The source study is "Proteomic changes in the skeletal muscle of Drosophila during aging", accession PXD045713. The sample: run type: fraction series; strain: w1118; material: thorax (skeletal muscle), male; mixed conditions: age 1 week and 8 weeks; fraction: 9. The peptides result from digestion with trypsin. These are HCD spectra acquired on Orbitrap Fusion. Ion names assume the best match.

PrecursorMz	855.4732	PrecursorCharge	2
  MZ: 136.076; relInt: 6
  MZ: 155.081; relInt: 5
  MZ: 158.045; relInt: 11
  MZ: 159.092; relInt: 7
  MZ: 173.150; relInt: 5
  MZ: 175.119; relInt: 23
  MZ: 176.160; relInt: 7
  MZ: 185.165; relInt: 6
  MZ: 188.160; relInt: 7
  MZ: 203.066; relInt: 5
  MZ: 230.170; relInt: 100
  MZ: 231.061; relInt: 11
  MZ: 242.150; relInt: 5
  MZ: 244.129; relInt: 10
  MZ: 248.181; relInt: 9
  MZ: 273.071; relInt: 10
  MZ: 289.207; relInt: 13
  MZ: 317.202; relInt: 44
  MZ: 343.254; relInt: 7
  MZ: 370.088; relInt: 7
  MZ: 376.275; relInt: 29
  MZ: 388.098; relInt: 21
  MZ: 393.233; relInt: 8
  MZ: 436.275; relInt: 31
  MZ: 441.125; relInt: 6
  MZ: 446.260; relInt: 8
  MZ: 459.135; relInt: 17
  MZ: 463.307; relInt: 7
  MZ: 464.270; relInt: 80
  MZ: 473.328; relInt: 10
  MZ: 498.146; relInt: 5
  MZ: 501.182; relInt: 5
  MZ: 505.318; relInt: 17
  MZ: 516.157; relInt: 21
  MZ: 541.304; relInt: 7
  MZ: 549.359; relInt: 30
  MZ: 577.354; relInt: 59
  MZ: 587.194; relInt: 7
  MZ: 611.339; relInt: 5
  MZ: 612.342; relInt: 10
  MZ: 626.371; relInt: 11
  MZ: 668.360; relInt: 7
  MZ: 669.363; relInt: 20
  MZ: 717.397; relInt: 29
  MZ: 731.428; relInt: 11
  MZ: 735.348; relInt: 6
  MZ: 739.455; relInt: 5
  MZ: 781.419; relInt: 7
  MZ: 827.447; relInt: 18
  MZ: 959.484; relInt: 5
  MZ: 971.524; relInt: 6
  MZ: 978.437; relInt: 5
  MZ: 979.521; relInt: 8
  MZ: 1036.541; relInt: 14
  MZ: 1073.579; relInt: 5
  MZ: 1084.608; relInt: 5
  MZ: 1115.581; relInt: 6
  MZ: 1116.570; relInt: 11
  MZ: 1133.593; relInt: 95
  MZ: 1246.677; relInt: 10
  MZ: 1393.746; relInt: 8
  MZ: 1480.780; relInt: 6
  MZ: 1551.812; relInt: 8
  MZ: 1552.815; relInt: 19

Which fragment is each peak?
230.170 (cleaved tag), 1133.593 (y11), 464.270 (b2), 577.354 (b3), 317.202 (b1), 436.275 (a2), 549.359 (a3), 175.119 (y1), 1036.541 (y10), 289.207 (a1), 1116.570 (y11-NH3), 731.428 (b5), 1246.677 (y12), 446.260 (b2-H2O), 1393.746 (y13), 979.521 (y9), 781.419 (y7), 136.076 (imm. Y), 1115.581 (y11-H2O), 1073.579 (b9), 155.081 (PG internal)

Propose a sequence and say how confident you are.
[+229.1629]-SFLPGPTGSLSYVR (confidence 0.99)

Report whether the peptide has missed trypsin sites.
No.

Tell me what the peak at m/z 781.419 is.
For m/z 781.419, the assignment is y7: the last 7 residues (GSLSYVR), charge 1+.

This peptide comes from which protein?
GH05177p (AAF46535, Q9W302), residues 312 to 325; number of other genes with the same peptide: 1.

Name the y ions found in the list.
y1, y7, y9, y10, y11, y12 and y13.